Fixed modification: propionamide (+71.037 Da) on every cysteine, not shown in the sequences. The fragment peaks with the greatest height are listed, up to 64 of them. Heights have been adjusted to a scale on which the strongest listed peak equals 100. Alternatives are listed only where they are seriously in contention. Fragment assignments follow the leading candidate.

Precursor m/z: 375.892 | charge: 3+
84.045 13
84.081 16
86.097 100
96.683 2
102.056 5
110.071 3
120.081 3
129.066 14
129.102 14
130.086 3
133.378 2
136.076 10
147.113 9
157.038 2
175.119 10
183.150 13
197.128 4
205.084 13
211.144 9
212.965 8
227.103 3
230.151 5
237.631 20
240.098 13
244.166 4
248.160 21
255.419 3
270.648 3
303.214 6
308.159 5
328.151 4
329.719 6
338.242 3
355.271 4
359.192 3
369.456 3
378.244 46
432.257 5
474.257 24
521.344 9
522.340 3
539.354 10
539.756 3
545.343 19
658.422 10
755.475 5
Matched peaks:
immonium L/I	86.097
y6++	378.244
y4+	545.343
immonium K-NH3	84.081
b2-H2O+	240.098
immonium E-H2O	84.045
internal IP-CO	183.150
y1+	175.119
y5+	658.422
internal IP	211.144
y2+	303.214
y5++	329.719
a1+	102.056
y3+	432.257
y6+	755.475
Peptide candidates:
1. EQIPLLEKR - firm
Chemical formula: C50H88N14O15
Monoisotopic mass: 1124.6554 Da
Share of listed intensity explained: 56%
Protein's organism: Bos taurus
Order taken from the database: E1-I3

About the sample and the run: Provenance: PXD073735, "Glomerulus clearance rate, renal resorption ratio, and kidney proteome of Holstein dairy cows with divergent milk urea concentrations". Sample from Bos taurus. Experimental condition: strain: German Holstein; material: kidney cortex and medulla; medium: total mixed ration, 15% crude protein. Proteolysis was carried out with trypsin. Instrument used: Q Exactive HF.